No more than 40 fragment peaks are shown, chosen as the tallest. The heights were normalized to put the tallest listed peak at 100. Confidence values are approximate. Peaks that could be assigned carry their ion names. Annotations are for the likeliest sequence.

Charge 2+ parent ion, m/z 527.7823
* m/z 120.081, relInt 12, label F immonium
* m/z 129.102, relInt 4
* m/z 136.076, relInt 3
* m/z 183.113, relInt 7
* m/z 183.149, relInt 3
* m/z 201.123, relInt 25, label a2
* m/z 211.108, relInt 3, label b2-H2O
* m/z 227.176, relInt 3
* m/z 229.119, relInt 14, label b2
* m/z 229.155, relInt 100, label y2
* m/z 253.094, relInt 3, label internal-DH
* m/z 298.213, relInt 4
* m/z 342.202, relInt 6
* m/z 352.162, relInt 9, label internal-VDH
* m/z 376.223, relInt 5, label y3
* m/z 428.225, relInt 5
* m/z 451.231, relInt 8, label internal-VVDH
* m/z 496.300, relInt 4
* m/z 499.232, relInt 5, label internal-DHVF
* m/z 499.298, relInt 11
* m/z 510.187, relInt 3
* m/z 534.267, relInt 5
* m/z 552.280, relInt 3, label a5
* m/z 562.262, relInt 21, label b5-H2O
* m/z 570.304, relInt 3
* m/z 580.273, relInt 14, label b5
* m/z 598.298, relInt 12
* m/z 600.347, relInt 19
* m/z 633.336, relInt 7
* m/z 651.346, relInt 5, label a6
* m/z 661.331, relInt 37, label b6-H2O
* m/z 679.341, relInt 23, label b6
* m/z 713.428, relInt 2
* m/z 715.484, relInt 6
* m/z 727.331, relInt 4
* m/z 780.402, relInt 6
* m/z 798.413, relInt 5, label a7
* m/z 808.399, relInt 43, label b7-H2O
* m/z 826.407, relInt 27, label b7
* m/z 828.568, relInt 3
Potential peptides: {"EVVDHVFPL": "98%"}
Modifications: none | Elemental formula: C50H75N11O14 | Mass error: +0.5 ppm | Intensity explained: 75% | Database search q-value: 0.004 | Organism: Homo sapiens | Observed mass: 1053.550 Da | Order not shown by the fragments: E1-V2, V3-H5, P8-L9

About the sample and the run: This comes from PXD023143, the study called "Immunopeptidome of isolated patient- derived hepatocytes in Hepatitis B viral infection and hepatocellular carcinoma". The sample material stems from Homo sapiens. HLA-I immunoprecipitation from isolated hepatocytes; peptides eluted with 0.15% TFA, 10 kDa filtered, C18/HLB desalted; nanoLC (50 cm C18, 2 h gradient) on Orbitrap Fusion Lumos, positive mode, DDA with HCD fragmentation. Conditions of this sample: extract: HLA-I bound peptides (immunoprecipitation). Prep note: protease digestion skipped. Recorded with HCD fragmentation (instrument: Orbitrap Fusion Lumos).